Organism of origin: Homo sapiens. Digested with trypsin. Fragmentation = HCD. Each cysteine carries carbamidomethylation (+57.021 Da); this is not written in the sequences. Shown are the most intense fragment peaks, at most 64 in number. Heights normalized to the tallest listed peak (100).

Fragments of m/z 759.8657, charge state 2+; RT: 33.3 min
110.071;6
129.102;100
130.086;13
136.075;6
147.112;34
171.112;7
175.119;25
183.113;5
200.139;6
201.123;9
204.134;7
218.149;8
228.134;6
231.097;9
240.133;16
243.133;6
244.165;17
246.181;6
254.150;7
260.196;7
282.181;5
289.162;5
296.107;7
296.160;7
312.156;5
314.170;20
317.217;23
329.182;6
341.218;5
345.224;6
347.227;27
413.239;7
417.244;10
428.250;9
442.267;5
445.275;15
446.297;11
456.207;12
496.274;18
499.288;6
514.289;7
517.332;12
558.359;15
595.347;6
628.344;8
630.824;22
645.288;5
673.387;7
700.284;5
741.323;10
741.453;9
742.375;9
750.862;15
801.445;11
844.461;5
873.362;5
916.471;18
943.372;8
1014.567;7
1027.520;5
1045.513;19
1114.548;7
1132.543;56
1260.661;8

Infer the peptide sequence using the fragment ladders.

The precursor is at m/z 759.8657, its charge is 2+, and its neutral mass is 1517.717 Da.

y series | from C-terminus | start H2O + H+ (19.018):
y1 147.112: +128.094 = K
y2 260.196: +113.084 = L/I
y3 317.217: +57.021 = G
y4 445.275: +128.058 = Q
y5 558.359: +113.084 = L/I
y6 673.387: +115.028 = D
y7 801.445: +128.058 = Q
y8 916.471: +115.026 = D
y9 1045.513: +129.042 = E
y10 1132.543: +87.030 = S
Interval from the last y ion to the full peptide (MH+): 386.18 = a gap, left open

Result: (386.18 Da)SEDQDLQGLK, incomplete where a mass is shown. Leu and Ile weigh the same, so both are written L.

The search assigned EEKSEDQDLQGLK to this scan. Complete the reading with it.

386.18 = EEK (calculated 386.180)
Total: 1517.721 Da calculated, 1517.717 Da from the precursor.

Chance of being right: 99%
What each peak is:
m/z 129.102: y_1-H2O
m/z 130.086: y_1-NH3
m/z 147.112: y_1
m/z 171.112: int(GL)
m/z 231.097: a_2
m/z 260.196: y_2
m/z 317.217: y_3
m/z 428.250: y_4-NH3
m/z 445.275: y_4
m/z 456.207: b_4-H2O
m/z 558.359: y_5
m/z 630.824: y_11++
m/z 673.387: y_6
m/z 750.862: p-H2O++
m/z 801.445: y_7
m/z 916.471: y_8
m/z 1045.513: y_9
m/z 1132.543: y_10